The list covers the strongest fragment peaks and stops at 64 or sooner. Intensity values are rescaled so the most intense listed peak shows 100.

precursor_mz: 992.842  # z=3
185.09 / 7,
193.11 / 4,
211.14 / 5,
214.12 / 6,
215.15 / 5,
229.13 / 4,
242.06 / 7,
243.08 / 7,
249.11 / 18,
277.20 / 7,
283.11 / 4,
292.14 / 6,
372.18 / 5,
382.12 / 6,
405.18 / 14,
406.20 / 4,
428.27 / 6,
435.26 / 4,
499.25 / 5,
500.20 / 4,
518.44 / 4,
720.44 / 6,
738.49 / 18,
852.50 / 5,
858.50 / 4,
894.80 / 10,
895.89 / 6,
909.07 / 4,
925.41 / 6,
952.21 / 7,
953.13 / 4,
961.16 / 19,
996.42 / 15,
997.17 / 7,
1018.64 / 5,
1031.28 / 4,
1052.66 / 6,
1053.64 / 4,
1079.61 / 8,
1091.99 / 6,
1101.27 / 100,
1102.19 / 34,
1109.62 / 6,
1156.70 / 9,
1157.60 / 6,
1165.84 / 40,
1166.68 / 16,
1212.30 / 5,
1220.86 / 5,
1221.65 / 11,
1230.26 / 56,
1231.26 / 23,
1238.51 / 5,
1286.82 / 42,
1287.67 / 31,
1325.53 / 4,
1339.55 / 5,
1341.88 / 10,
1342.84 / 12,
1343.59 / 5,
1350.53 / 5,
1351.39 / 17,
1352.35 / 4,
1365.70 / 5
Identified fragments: 185.09 y1, 242.06 y2, 428.27 y4, 720.44 y6, 738.49 y12++, 909.07 y15++, 996.42 y17++, 1052.66 y18++, 1101.27 y19++, 1165.84 y20++, 1230.26 y21++, 1286.82 y22++, 277.20 b2, 405.18 b3, 518.44 b4, 1156.70 y20-H2O++, 1341.88 y23-H2O++, 894.80 y23-H2O+++, 249.11 a2, 1079.61 y9 or b18++, 406.20 b3 isotope
Suggested sequence: LYQLEEPLSSILDR[Label:13C(6)15N(4)]DDIFVYEVSGR[Label:13C(6)15N(4)]
Probability correct: 0.99
Other candidates: none close
Chemical formula: C121[13C]12H206N24[15N]8O44
Monoisotopic mass: 2975.5031 Da
Source protein: Ubiquitin carboxyl-terminal hydrolase 11 (USP11, P51784)
Position in protein: 553-577

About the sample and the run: This sample is of Homo sapiens origin. MS used: Orbitrap Fusion. Fragment masses are of low resolution, good to about 0.5 m/z.